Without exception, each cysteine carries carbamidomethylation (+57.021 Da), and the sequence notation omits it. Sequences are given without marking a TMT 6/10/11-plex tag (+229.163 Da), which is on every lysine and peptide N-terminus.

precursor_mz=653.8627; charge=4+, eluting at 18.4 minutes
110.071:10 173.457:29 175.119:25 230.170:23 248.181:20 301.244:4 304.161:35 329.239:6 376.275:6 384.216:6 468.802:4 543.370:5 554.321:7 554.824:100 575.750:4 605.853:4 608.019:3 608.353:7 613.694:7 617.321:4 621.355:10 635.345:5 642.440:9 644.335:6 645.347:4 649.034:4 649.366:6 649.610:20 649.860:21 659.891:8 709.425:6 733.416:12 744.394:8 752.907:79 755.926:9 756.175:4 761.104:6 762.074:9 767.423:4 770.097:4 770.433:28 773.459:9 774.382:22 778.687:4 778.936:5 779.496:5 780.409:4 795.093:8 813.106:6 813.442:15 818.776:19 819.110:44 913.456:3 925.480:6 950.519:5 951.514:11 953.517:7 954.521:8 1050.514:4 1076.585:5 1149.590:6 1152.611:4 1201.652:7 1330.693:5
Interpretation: VSYKGDPIVQHRPMLEER 90%
Elemental formula: C110[13C]8H192N30[15N]2O32S | Calculated mass: 2611.4310 Da | Matched intensity: 58% | Bonds covered: 9 of 17 | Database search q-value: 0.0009 | Taxon: Homo sapiens | Neutral mass: 2611.422 Da | Residues whose order the peaks leave open: S2-K4, G5-D6, P7-I8, H11-R12, P13-E16
Assigned peaks: y1 = 175.119, y2 = 304.161, y6 = 774.382, y12^2 = 752.907, y17^3 = 762.074, b1 = 329.239, b4^2 = 468.802, b6^2 = 554.824, b8^2 = 659.891, b9^2 = 709.425, b10^2 = 773.459, b12^3 = 613.694, b16^3 = 770.433, b17^3 = 813.442, y7-NH3 = 913.456, y8-NH3 = 1050.514, y12-NH3^2 = 744.394, a1 = 301.244, p-H2O^4 = 649.366, p-NH3^4 = 649.610, immonium H = 110.071, cleaved tag = 230.170, p-NH3^4 isotope = 649.860

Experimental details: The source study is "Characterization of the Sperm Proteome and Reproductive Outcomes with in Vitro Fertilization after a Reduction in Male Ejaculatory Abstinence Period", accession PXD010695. Organism of origin: Homo sapiens. Sample conditions: material: sperm from semen; clinical group: normal. The digest was prepared with trypsin. Recorded with HCD fragmentation (instrument: Orbitrap Fusion).